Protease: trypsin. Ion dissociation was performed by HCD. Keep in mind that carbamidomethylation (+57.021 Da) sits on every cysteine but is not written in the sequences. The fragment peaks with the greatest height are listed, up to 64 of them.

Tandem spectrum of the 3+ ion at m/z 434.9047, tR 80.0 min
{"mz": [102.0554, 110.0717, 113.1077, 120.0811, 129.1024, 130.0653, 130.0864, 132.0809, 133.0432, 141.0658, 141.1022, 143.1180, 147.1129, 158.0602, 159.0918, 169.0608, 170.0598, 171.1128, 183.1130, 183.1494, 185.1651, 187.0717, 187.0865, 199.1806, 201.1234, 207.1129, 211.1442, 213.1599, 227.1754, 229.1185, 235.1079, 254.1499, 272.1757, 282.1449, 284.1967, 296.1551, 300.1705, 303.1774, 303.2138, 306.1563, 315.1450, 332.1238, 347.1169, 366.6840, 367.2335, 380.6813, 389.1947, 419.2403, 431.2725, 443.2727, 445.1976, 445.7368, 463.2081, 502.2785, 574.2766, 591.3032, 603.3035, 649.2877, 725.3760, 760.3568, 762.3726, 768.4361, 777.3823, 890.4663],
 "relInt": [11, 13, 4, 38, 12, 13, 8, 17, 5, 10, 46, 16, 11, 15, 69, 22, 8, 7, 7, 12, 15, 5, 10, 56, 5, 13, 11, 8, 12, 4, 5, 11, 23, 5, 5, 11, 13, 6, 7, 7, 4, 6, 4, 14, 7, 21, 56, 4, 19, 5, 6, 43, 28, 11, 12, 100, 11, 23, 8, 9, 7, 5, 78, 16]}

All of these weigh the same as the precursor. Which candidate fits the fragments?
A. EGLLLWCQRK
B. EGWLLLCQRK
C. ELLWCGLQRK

Result: A, EGLLLWCQRK. How many b and y ions does each candidate match? 11 for A, 6 for B and 3 for C.

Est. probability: 99%
Labelled peaks:
591.30 y4+
777.38 y5+
159.09 Imm-W
389.19 y5++
199.18 internal LL-CO
445.74 y6++
272.18 internal LW-CO
169.06 b2-H2O+
380.68 y5-NH3++
431.27 y3+
890.47 y6+
143.12 internal GL-CO
300.17 internal LW
227.18 internal LL
129.10 y1-H2O+
574.28 y4-NH3+
102.06 a1+
296.16 y4++
502.28 y7++
147.11 y1+
760.36 y5-NH3+
130.09 y1-NH3+
171.11 internal GL
303.21 y2+
445.20 internal CQR
187.07 b2+
284.20 internal GLL
282.14 b3-H2O+
133.04 Imm-C(cam)
347.12 internal WC